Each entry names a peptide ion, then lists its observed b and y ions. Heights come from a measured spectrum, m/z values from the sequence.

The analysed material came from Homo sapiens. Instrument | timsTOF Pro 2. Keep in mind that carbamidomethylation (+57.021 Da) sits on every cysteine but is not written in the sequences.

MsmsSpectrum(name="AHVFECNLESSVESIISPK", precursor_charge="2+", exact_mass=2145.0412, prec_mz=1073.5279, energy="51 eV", mass=[209.103, 244.166, 308.172, 331.198, 444.282, 455.240, 584.283, 644.398, 744.313, 773.440, 858.356, 872.509, 959.541, 971.440, 1046.573, 1100.483, 1175.615, 1187.515, 1502.658, 1562.773], h=[65, 48, 58, 100, 60, 58, 42, 36, 45, 47, 29, 10, 27, 49, 50, 45, 41, 17, 19, 33], annotation=["b(2)", "y(2)", "b(3)", "y(3)", "y(4)", "b(4)", "b(5)", "y(6)", "b(6)", "y(7)", "b(7)", "y(8)", "y(9)", "b(8)", "y(10)", "b(9)", "y(11)", "b(10)", "b(13)", "y(14)"])

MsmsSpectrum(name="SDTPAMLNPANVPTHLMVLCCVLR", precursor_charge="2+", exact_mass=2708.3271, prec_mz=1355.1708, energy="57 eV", mass=[547.302, 707.333, 716.328, 830.371, 919.485, 1112.504, 1498.769], h=[100, 43, 79, 45, 47, 39, 51], annotation=["y(4)", "y(5)", "b(7)", "b(8)", "y(7)", "b(11)", "y(12)"])

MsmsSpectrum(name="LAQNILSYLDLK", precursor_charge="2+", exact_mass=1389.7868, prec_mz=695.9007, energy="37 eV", mass=[375.224, 427.230, 488.308, 540.314, 651.371, 653.398, 738.403, 740.430, 851.487, 903.493, 964.571, 1078.614, 1131.604, 1206.673, 1277.710], h=[46, 50, 41, 42, 20, 14, 58, 18, 71, 9, 24, 67, 100, 35, 18], annotation=["y(3)", "b(4)", "y(4)", "b(5)", "y(5)", "b(6)", "y(6)", "b(7)", "y(7)", "b(8)", "y(8)", "y(9)", "b(10)", "y(10)", "y(11)"])

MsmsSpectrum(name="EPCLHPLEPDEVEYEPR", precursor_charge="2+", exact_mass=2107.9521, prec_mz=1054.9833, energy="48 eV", mass=[500.217, 564.278, 637.276, 792.389, 921.431, 1036.458, 1472.690, 1609.749], h=[98, 72, 100, 46, 90, 61, 9, 68], annotation=["b(4)", "y(4)", "b(5)", "y(6)", "y(7)", "y(8)", "y(12)", "y(13)"])

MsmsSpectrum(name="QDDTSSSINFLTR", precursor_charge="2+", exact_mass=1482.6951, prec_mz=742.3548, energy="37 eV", mass=[389.251, 650.362, 763.446, 850.478, 937.510, 1024.542, 1125.590, 1240.617], h=[51, 62, 69, 53, 32, 41, 100, 31], annotation=["y(3)", "y(5)", "y(6)", "y(7)", "y(8)", "y(9)", "y(10)", "y(11)"])

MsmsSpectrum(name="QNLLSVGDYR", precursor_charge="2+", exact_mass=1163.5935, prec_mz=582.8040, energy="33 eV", mass=[243.109, 338.182, 356.193, 453.209, 469.277, 510.231, 556.309, 609.299, 696.331, 809.415, 922.499, 1036.542], h=[14, 45, 14, 13, 14, 35, 8, 29, 100, 43, 31, 12], annotation=["b(2)", "y(2)", "b(3)", "y(3)", "b(4)", "y(4)", "b(5)", "y(5)", "y(6)", "y(7)", "y(8)", "y(9)"])

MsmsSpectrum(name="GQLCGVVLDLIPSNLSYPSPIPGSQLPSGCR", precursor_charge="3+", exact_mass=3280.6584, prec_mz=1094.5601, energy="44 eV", mass=[481.230, 529.756, 576.256, 586.298, 615.292, 634.824, 689.340, 714.360, 726.867, 817.398, 827.444, 851.914, 942.471, 961.452, 1055.555, 1057.520, 1058.505, 1114.062, 1168.639, 1170.604, 1171.589, 1268.642, 1383.728, 1452.726, 1615.790], h=[52, 100, 49, 78, 18, 64, 27, 66, 62, 31, 45, 31, 60, 55, 30, 38, 50, 45, 58, 35, 57, 6, 31, 17, 21], annotation=["y(9)^2", "y(10)^2", "y(5)", "y(11)^2", "b(6)", "y(12)^2", "y(6)", "b(7)", "y(14)^2", "y(7)", "b(8)", "y(16)^2", "b(9)", "y(9)", "b(10)", "y(20)^2", "y(10)", "y(21)^2", "b(11)", "y(22)^2", "y(11)", "y(12)", "y(26)^2", "y(14)", "y(15)"])

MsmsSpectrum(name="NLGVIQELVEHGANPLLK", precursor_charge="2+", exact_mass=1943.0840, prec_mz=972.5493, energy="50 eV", mass=[285.156, 384.224, 470.334, 497.308, 584.377, 625.367, 712.435, 754.409, 849.494, 978.537, 1190.689, 1319.732], h=[100, 45, 75, 53, 10, 13, 45, 27, 52, 40, 32, 22], annotation=["b(3)", "b(4)", "y(4)", "b(5)", "y(5)", "b(6)", "y(7)", "b(7)", "y(8)", "y(9)", "y(11)", "y(12)"])

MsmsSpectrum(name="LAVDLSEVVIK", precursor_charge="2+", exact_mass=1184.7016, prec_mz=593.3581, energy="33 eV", mass=[458.334, 674.408, 728.383, 902.519, 926.519, 1001.588, 1072.625], h=[49, 43, 6, 70, 100, 16, 59], annotation=["y(4)", "y(6)", "b(7)", "y(8)", "b(9)", "y(9)", "y(10)"])

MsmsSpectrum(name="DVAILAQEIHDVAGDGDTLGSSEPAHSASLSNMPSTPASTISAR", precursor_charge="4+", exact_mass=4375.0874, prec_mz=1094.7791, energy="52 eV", mass=[286.140, 399.224, 401.725, 544.291, 547.320, 583.345, 609.811, 634.352, 688.364, 705.389, 711.404, 774.389, 802.442, 840.446, 845.925, 903.489, 910.937, 953.530, 990.521, 1042.016, 1087.574, 1205.616, 1218.615, 1304.684, 1419.690, 1422.668, 1432.743], h=[33, 31, 82, 35, 40, 30, 83, 31, 59, 37, 59, 54, 100, 35, 66, 30, 16, 48, 27, 53, 31, 28, 12, 42, 24, 32, 12], annotation=["b(3)", "b(4)", "y(8)^2", "y(11)^2", "y(5)", "b(6)", "y(12)^2", "y(6)", "b(13)^2", "y(7)", "b(7)", "b(15)^2", "y(8)", "b(8)", "y(17)^2", "y(9)", "b(18)^2", "b(9)", "y(10)", "y(21)^2", "y(11)", "b(11)", "y(12)", "b(12)", "y(14)", "b(29)^2", "b(14)"])